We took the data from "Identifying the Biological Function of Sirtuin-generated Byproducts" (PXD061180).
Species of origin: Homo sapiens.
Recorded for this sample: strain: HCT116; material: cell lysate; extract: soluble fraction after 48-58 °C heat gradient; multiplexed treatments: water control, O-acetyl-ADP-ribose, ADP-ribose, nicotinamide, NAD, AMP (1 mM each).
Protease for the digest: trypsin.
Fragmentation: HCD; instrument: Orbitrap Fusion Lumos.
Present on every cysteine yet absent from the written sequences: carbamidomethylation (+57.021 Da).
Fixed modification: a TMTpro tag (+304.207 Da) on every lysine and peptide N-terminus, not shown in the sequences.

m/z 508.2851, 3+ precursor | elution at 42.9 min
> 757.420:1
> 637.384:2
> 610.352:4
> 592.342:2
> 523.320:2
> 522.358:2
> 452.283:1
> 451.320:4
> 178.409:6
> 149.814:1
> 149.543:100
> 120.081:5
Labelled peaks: {"451.320": "y1", "522.358": "y2", "637.384": "y3", "452.283": "b1", "523.320": "b2", "610.352": "b3", "757.420": "b4", "592.342": "b3-H2O", "120.081": "imm F"}
Best match: FASFEDAK, probability 0.99
Molecular formula: C58[13C]14H109N11[15N]4O20
Calculated monoisotopic mass: 1521.8324 Da
Precursor mass error: +0.7 ppm
Explained intensity: 18%
Protein match: Nucleolin (NCL, P19338)
Protein's organism: Homo sapiens
Neutral mass: 1521.833 Da
Cleavage: one end was not made by the enzyme
Residues the ladder does not order: none